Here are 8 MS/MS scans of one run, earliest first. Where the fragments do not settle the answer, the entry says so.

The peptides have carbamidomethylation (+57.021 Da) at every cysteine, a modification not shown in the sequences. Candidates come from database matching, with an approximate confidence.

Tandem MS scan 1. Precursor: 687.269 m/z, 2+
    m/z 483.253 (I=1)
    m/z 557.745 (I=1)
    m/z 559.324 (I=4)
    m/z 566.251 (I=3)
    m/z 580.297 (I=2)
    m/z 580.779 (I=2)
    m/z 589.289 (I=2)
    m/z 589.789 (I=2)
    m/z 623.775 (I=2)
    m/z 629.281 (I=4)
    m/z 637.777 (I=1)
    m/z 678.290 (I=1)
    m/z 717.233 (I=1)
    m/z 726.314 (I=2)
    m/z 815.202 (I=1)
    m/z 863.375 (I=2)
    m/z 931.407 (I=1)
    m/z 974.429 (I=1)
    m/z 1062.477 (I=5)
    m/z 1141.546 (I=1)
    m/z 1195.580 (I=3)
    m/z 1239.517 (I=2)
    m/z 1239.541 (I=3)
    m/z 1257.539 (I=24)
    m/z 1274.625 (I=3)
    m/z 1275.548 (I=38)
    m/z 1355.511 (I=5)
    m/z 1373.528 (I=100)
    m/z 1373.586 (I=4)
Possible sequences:
1) GSS[Phospho]AQHS[Phospho]PSSLR | probable, 85%
2) GS[Phospho]SAQHS[Phospho]PSSLR | unlikely, 5%
Matched intensity: 53%
Backbone bonds with an ion: 4 of 11
Explained peaks (first sequence): y5 (559.324), y10-H3PO4++ (566.251), b7-H3PO4 (717.233), y6 (726.314), b7 (815.202), y7 (863.375), y9 (1062.477), precursor (1373.528)

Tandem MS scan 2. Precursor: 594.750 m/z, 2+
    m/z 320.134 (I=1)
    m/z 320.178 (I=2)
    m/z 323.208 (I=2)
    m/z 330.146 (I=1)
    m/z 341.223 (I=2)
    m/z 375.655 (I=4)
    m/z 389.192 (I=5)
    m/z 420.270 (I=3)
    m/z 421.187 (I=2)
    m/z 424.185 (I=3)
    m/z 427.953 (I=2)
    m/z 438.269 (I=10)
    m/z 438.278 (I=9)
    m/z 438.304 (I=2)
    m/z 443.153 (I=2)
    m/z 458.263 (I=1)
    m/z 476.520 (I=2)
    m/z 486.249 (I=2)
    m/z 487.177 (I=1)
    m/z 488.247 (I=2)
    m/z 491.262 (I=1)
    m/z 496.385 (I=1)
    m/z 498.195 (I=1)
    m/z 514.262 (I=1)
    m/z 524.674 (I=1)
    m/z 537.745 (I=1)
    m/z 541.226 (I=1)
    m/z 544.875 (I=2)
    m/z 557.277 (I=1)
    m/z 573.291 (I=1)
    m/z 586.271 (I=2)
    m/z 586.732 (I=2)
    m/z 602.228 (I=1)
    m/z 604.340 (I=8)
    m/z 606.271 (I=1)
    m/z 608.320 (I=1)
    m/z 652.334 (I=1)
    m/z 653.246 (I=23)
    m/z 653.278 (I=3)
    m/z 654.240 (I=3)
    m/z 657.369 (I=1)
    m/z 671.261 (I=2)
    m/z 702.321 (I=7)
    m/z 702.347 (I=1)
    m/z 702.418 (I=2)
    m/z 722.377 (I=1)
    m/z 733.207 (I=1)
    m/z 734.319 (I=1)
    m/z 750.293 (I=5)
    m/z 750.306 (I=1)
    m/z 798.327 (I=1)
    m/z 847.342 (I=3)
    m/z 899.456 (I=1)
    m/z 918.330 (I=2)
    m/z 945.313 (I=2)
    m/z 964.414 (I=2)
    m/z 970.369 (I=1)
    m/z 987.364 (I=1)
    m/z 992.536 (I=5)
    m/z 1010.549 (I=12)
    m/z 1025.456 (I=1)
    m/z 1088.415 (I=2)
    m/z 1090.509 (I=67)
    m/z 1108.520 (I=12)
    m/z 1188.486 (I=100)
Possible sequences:
1) RYS[Phospho]PS[Phospho]PPPK | confident, 99%
Matched intensity: 51%
Backbone bonds with an ion: 5 of 8
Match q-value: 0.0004
Explained peaks: b2 (320.178), y3-H2O (323.208), y3 (341.223), b6-H3PO4++ (375.655), b3-H3PO4 (389.192), b7-H3PO4++ (424.185), y4 (438.269), b4-H3PO4 (486.249), b3 (487.177), y6-H3PO4 (604.340), b5-H3PO4 (653.246), y6 (702.321), b5-H2O (733.207), b6-H3PO4 (750.293), b7-H3PO4 (847.342), b7 (945.313), precursor (1188.486)

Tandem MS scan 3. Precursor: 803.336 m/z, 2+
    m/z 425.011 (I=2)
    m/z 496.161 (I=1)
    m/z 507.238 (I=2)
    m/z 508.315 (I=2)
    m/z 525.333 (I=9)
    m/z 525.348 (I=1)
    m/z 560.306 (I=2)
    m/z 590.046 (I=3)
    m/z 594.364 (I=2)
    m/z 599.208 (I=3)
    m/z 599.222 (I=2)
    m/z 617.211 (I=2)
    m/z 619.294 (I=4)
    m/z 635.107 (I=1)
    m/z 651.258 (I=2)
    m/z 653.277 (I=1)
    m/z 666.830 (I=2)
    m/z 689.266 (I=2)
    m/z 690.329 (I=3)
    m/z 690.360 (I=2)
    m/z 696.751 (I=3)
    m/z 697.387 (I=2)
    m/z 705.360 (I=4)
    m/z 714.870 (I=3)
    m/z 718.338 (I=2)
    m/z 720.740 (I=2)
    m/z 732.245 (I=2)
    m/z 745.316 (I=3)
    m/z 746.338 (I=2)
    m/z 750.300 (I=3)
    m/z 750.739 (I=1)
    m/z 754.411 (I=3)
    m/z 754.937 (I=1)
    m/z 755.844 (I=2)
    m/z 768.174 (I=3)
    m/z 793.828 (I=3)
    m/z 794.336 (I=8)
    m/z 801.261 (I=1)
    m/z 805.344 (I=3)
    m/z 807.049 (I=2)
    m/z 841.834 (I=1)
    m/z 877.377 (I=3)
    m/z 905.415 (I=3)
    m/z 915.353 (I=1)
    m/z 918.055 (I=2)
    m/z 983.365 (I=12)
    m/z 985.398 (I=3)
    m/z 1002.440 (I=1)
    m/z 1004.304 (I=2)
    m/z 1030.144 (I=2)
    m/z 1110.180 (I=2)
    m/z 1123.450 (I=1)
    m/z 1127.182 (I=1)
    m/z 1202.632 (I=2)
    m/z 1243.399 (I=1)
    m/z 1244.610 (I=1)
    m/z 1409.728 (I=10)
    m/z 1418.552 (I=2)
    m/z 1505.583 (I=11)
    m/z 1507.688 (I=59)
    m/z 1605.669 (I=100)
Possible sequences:
1) T[Phospho]KSSDSDLS[Phospho]PPRR | possible, 45%
2) TKSS[Phospho]DSDLS[Phospho]PPRR | unlikely, 25%
3) TKS[Phospho]SDSDLS[Phospho]PPRR | unlikely, 20%
4) none of these | unlikely, 10%
Explained peaks (first sequence): y4 (525.333), b5 (599.208), precursor-H2O++ (794.336), b7 (801.261), b9-H3PO4 (983.365), precursor (1605.669)

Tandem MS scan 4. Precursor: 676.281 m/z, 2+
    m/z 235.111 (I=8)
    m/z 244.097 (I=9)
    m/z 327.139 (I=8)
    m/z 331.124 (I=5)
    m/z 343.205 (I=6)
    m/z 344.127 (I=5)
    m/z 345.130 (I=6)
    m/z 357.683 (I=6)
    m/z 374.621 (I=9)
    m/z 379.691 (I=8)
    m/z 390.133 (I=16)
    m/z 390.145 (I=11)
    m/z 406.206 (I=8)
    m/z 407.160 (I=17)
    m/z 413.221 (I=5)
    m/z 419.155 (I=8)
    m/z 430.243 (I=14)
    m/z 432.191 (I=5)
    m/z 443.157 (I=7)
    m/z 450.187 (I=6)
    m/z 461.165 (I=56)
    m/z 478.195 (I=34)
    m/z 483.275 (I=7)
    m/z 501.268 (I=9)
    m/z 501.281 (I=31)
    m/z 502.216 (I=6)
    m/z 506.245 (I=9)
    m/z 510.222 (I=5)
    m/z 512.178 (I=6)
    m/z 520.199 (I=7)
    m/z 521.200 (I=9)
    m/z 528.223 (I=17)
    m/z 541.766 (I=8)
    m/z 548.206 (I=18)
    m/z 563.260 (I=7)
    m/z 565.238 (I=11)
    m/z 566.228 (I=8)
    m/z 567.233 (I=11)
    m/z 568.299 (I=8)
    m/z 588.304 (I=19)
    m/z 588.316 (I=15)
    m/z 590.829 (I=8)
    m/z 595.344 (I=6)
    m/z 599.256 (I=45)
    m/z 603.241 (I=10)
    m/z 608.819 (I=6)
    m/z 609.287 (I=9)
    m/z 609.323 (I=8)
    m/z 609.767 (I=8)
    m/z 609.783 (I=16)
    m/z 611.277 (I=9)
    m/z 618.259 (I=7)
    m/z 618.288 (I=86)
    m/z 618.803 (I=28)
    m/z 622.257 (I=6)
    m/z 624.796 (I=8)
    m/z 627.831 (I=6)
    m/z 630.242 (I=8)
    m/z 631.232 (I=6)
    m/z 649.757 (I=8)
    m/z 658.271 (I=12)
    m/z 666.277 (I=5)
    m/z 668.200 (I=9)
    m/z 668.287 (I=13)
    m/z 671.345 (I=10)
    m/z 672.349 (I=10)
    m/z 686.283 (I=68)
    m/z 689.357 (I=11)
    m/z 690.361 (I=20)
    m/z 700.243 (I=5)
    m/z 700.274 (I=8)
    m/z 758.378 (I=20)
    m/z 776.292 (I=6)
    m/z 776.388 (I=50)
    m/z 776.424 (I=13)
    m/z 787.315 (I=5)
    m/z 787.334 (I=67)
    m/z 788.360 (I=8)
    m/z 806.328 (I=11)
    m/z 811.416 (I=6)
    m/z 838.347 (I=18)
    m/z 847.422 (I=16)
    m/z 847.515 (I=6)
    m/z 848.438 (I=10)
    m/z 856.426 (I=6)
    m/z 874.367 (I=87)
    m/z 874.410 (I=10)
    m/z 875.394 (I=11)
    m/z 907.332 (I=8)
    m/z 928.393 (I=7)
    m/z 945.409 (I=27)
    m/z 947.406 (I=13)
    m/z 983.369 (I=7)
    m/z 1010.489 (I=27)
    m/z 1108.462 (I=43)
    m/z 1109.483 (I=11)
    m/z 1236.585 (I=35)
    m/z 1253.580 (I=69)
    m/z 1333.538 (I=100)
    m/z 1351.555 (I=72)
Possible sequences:
1) QDYASTSASVS[Phospho]R | probable, 85%
2) QDYASTSAS[Phospho]VSR | unlikely, 15%
Matched intensity: 48%
Backbone bonds with an ion: 7 of 11
Explained peaks (first sequence): int. YA (235.111), b2 (244.097), y3-H3PO4 (343.205), b3-NH3 (390.133), b3 (407.160), y4-H3PO4 (430.243), b4-NH3 (461.165), b4 (478.195), y5-H3PO4 (501.281), y4 (528.223), b5-NH3 (548.206), y11-H3PO4++ (563.260), y6-H3PO4 (588.304), y5 (599.256), y11-H2O++ (603.241), b6 (666.277), y6-H2O (668.287), y6 (686.283), y7-H3PO4 (689.357), y8-H3PO4 (776.388), y7 (787.334), b8-H2O (806.328), y9-H3PO4 (847.422), y8 (874.367), y9-NH3 (928.393), y9 (945.409), y10-H3PO4 (1010.489), y10 (1108.462), precursor (1351.555)

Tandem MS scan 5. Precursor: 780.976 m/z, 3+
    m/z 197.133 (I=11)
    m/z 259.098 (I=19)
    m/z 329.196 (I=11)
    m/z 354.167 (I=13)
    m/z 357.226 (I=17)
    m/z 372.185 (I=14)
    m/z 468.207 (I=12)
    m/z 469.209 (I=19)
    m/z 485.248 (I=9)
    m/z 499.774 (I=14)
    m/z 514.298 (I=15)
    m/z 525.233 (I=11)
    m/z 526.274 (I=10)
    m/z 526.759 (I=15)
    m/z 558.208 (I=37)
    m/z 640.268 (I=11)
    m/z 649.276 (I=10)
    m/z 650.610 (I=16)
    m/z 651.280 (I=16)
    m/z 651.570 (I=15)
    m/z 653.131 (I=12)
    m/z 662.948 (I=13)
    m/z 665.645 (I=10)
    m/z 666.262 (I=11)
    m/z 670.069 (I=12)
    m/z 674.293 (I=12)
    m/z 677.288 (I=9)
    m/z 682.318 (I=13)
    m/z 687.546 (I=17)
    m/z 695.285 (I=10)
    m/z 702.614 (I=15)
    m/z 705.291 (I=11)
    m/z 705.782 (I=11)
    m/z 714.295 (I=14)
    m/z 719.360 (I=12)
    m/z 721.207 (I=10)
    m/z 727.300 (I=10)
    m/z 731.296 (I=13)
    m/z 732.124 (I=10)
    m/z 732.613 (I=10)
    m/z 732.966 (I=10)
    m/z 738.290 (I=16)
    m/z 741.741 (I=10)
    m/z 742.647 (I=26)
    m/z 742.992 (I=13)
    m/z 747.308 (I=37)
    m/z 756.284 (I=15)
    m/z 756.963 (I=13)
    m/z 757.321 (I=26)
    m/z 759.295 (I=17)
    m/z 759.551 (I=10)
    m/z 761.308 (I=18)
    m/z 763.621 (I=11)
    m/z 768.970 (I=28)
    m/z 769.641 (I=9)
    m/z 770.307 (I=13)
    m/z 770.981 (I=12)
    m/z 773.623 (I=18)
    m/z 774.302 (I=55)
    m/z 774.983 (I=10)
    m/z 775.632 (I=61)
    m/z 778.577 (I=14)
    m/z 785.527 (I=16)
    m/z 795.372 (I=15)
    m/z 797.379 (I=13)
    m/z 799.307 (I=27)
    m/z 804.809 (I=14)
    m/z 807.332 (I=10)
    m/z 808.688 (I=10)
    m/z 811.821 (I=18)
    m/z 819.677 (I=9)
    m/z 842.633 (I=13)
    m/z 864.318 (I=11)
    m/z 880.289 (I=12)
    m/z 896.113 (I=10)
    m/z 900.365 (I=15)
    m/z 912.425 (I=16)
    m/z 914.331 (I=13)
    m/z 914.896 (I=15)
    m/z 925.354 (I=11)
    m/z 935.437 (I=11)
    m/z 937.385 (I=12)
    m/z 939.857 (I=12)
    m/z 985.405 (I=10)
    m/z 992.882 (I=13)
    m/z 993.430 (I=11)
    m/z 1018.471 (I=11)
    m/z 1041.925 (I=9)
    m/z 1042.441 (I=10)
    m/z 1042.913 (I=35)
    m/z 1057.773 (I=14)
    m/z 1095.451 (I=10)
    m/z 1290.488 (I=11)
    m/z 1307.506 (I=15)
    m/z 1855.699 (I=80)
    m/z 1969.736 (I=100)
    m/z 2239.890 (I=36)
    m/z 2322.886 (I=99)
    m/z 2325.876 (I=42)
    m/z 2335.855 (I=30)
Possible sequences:
1) EELNGAMEHTNSNESDSS[Phospho]PGR | possible, 55%
2) EELNGAMEHTNSNESDS[Phospho]SPGR | unlikely, 25%
3) EELNGAMEHTNSNES[Phospho]DSSPGR | unlikely, 10%
Explained peaks (first sequence): b2 (259.098), y3 (329.196), b3-H2O (354.167), b3 (372.185), b4-H2O (468.207), y5-H3PO4 (485.248), b5-H2O (525.233), y10++ (558.208), b13-H2O++ (705.291), b13-NH3++ (705.782), b13++ (714.295), b7-H2O (727.300), b14-NH3++ (770.307), precursor-H2O+++ (774.983), y15++ (864.318), y8 (914.331), b9-H2O (993.430), y19++ (1041.925), b10-NH3 (1095.451), y17 (1855.699), y18 (1969.736)

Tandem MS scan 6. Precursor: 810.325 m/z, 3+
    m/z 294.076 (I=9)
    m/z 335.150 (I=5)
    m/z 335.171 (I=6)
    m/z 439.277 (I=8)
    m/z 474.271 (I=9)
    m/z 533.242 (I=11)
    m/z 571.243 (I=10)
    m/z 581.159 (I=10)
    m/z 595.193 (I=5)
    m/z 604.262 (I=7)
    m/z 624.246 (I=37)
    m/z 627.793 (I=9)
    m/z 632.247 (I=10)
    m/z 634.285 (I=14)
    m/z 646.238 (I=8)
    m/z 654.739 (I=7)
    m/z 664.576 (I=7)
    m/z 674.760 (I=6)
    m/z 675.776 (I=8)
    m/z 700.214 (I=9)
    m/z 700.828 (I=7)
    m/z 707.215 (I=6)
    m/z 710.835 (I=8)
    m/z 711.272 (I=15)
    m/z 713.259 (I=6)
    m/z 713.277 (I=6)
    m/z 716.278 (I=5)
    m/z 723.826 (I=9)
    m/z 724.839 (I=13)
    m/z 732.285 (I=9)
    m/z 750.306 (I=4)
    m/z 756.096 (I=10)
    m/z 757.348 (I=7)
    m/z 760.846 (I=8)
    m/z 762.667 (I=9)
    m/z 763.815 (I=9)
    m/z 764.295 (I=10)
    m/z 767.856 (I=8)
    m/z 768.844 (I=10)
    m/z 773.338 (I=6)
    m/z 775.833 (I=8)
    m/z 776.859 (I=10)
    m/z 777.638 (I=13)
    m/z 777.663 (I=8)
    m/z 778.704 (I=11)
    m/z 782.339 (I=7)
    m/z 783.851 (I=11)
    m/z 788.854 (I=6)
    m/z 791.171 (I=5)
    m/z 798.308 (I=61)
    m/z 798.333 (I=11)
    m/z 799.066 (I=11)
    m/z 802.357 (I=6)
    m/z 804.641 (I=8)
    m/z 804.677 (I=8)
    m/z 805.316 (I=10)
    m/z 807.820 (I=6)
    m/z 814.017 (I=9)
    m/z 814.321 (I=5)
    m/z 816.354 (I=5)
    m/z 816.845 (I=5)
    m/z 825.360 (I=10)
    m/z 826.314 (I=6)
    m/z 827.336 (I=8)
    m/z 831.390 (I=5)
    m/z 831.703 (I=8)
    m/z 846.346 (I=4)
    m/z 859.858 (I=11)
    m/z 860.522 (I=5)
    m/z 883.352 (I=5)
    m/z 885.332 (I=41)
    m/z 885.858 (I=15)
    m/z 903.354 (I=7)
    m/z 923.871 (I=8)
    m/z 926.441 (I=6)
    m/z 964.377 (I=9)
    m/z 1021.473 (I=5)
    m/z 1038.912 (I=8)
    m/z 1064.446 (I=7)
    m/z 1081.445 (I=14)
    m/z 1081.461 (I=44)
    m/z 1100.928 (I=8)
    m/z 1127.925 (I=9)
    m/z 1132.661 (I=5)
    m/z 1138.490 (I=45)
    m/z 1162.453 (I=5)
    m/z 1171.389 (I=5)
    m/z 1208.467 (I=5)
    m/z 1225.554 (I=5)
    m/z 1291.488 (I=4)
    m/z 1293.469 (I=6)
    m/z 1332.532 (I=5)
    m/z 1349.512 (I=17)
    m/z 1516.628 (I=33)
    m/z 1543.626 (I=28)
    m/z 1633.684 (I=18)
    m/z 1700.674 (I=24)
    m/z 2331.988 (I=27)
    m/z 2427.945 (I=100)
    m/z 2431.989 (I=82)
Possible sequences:
1) DLLHS[Phospho]EGSENEGPVSSSSSDCR | possible, 55%
2) DLLHSEGS[Phospho]ENEGPVSSSSSDCR | unlikely, 30%
Explained peaks (first sequence): y2 (335.150), y5 (624.246), b11++ (646.238), b12++ (674.760), y6 (711.272), b14-H3PO4++ (723.826), b14-H2O++ (763.815), b14-NH3++ (764.295), precursor-H3PO4+++ (777.663), y7 (798.308), precursor-NH3+++ (804.641), b15-NH3++ (807.820), b7-H2O (814.321), b16++ (859.858), y17-H2O++ (883.352), y8 (885.332), b17++ (903.354), b20-H2O++ (1038.912), b10-H3PO4 (1064.446), y10 (1081.461), y20++ (1100.928), b21++ (1127.925), y11 (1138.490), b10 (1162.453), b11 (1291.488), b16-H2O (1700.674)

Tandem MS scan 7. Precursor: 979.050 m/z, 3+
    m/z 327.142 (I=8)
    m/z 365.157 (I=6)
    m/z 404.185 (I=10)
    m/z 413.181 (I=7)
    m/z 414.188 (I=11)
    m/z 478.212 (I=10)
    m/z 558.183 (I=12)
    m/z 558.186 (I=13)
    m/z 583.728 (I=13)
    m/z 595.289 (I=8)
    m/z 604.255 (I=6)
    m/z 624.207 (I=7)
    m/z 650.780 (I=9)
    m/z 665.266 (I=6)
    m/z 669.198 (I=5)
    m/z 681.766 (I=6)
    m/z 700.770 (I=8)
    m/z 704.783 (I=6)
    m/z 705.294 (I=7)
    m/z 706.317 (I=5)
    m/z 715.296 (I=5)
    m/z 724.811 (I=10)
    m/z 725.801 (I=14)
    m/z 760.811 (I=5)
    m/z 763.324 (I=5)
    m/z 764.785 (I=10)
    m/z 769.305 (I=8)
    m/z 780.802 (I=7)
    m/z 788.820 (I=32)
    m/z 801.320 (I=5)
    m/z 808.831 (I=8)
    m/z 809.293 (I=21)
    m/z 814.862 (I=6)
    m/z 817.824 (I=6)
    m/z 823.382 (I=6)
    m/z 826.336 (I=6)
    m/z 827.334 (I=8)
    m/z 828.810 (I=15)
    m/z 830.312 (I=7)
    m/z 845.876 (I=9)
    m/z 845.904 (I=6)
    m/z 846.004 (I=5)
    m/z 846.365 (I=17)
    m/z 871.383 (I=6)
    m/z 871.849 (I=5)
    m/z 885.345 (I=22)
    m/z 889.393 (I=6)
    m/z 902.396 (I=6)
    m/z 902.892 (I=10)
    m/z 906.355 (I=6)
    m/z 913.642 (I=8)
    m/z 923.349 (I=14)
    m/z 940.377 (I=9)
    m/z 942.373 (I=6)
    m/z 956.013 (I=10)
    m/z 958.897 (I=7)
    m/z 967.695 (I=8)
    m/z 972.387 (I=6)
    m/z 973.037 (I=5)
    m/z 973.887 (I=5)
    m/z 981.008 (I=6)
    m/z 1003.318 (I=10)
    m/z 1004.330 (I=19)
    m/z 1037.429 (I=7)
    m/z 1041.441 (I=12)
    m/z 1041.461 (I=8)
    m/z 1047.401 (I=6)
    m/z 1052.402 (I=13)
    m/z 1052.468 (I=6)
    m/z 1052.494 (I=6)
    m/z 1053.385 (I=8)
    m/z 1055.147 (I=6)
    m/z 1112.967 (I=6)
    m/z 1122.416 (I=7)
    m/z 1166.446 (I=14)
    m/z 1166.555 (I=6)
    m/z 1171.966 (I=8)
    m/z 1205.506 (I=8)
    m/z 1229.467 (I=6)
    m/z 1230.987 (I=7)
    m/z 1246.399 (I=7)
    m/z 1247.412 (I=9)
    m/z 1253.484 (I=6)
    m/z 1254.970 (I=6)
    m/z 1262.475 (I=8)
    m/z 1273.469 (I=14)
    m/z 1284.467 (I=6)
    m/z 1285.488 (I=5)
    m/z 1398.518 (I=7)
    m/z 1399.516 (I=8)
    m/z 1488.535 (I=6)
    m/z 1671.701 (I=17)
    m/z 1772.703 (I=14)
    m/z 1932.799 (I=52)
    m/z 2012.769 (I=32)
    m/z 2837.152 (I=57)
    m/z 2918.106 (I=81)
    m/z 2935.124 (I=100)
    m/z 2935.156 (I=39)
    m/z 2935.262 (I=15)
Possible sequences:
1) HSTSPS[Phospho]LDSEYNEELNEDDSQSDEK | possible, 55%
2) HSTS[Phospho]PSLDSEYNEELNEDDSQSDEK | unlikely, 25%
3) HS[Phospho]TSPSLDSEYNEELNEDDSQSDEK | unlikely, 5%
4) HSTSPSLDSEY[Phospho]NEELNEDDSQSDEK | unlikely, 5%
Explained peaks (first sequence): b8-H3PO4++ (404.185), b4 (413.181), y4 (478.212), y10++ (583.728), b12-H3PO4++ (650.780), y12++ (704.783), b13-H3PO4++ (715.296), y13-NH3++ (760.811), y13++ (769.305), y14-NH3++ (817.824), y14++ (826.336), b14++ (828.810), b15++ (885.345), y8 (923.349), b16++ (942.373), y16++ (972.387), precursor-H2O+++ (973.037), y9 (1052.402), y10 (1166.446), b21++ (1229.467), y21-NH3++ (1253.484), b11 (1284.467), b12 (1398.518), y24++ (1399.516), b15-H3PO4 (1671.701), b17 (2012.769), precursor (2935.124)

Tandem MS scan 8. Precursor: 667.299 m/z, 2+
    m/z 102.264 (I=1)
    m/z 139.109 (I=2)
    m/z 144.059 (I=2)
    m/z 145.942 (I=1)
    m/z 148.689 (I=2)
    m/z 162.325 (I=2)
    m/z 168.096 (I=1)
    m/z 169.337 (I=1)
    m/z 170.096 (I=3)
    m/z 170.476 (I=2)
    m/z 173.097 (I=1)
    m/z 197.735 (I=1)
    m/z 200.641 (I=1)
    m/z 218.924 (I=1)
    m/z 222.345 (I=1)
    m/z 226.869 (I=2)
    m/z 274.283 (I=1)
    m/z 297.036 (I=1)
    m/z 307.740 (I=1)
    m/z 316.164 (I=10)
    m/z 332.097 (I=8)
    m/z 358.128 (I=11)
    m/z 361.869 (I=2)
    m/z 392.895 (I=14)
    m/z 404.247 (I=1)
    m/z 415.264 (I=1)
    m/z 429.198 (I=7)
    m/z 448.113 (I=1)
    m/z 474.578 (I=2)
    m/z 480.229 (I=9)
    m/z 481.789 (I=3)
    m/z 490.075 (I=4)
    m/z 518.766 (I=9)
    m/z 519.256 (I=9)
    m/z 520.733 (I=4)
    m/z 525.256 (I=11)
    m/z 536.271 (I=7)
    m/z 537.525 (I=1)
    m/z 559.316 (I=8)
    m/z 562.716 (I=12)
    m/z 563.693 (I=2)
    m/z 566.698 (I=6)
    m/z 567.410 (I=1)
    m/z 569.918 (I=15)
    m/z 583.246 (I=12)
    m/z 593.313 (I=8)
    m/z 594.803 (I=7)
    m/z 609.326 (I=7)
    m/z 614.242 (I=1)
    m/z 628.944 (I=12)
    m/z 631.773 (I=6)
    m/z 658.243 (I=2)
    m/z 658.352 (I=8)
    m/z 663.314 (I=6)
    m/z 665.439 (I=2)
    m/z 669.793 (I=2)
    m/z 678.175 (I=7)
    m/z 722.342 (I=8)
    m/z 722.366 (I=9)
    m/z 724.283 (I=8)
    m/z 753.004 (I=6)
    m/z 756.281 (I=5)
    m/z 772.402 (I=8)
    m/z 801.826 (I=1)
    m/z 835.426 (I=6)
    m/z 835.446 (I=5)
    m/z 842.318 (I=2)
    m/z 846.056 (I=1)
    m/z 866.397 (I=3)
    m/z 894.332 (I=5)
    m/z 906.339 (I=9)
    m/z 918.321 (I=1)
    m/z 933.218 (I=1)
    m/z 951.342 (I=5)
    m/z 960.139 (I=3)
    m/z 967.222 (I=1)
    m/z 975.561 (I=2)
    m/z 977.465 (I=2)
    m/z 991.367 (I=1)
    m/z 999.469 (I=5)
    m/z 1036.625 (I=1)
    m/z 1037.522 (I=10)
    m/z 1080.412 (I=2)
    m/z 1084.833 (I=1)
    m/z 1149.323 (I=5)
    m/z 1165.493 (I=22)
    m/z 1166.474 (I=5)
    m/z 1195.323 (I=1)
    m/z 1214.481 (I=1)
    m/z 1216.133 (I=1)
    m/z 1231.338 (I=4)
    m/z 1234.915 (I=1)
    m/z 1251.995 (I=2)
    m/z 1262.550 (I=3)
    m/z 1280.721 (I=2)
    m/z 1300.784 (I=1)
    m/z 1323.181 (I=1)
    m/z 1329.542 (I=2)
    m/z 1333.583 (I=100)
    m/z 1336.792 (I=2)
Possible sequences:
1) APSY[Phospho]LEISSMR | probable, 90%
Matched intensity: 32%
Backbone bonds with an ion: 6 of 10
Explained peaks: y4 (480.229), y9++ (583.246), y5 (593.313), y10++ (631.773), y6 (722.342), y7 (835.426), y9 (1165.493), y10 (1262.550), precursor (1333.583)

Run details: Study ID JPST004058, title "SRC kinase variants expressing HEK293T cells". The specimen is from Homo sapiens. Enzyme used for proteolysis: trypsin.